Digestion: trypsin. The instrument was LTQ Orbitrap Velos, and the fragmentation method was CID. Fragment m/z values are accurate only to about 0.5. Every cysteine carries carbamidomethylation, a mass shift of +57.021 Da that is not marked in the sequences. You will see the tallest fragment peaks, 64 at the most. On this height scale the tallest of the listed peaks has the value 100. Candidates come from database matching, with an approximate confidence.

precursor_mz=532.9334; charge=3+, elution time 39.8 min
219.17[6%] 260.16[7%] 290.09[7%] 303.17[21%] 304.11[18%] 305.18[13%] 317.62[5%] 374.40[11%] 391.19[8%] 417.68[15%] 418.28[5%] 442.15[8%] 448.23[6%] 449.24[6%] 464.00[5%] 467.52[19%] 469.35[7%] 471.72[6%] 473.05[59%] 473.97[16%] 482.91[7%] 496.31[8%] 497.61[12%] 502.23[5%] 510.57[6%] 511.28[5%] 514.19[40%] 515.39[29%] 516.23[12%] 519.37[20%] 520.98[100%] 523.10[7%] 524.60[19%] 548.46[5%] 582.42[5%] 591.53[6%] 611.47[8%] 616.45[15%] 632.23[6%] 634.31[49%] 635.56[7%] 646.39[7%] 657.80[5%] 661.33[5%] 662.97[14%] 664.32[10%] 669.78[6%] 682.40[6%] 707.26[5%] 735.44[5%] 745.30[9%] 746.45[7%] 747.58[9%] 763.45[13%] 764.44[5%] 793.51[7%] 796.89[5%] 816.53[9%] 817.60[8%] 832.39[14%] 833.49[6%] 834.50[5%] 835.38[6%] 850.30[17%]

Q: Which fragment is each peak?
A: {"y2": 290.09, "y3": 391.19, "y4": 519.37, "y5": 634.31, "y6": 747.58, "y7^2": 417.68, "y8^2": 467.52, "y10^2": 591.53, "b6": 664.32, "b7": 763.45, "b8": 850.30, "b6-18": 646.39, "b7 M+1": 764.44}

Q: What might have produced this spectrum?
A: TNTVTFVSLDQTDR
Confidence: secure
Lower-ranked matches: nothing close